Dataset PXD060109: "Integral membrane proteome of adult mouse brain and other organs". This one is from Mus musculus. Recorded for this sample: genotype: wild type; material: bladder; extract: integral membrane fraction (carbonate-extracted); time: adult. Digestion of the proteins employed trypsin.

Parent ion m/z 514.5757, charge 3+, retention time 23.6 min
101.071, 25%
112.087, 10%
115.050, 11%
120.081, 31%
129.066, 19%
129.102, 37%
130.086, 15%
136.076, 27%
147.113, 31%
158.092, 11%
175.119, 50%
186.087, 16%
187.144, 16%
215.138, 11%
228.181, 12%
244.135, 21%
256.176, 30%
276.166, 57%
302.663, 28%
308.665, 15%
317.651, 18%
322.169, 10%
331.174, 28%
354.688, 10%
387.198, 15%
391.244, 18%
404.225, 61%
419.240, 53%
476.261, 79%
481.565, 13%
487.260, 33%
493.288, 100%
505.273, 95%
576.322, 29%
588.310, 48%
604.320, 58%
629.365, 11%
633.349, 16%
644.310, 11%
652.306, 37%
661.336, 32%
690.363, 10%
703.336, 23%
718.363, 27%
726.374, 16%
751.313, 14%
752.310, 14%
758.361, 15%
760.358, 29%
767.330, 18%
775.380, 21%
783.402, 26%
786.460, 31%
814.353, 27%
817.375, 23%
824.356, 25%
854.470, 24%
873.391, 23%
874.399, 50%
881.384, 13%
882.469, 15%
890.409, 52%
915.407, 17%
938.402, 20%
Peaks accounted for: y1 175.12; y2 276.17; y3 404.23; y4 505.27; y5 652.31; y6 767.33; y7 824.36; y8 881.38; y9 938.40; b2 256.18; b3 419.24; b4 476.26; b5 604.32; b5 2+ 302.66; b6 661.34; b6 2+ 331.17; b7 718.36; b8 775.38; b9 890.41; y1-NH3 158.09; y3-NH3 387.20; y4-H2O 487.26; y4-H2O 2+ 244.14; y5-CH4SO 588.31; y5-H2O 2+ 317.65; y6-CH4SO 703.34; y7-CH4SO 760.36; y8-CH4SO 817.38; y9-CH4SO 874.40; b2-NH3 2+ 120.08; b6-NH3 644.31; b6-H2O 2+ 322.17; b8-NH3 758.36; b9-NH3 873.39; a2 228.18; a3 391.24; a5 576.32; a6 633.35; a7 690.36; internal GG 115.05; internal GQ 186.09; immonium Q 101.07; immonium R-NH3 112.09; immonium Y 136.08
Candidate: RVYGQGGGDM(ox)TQTR
Confidence: 99%
Modifications: oxidation on M10 | Elemental formula: C61H100N22O23S | Monoisotopic mass: 1540.7052 Da | Mass error: +0.0 ppm | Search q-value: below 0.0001 | Neutral mass: 1540.705 Da | Order taken from the database: R1-V2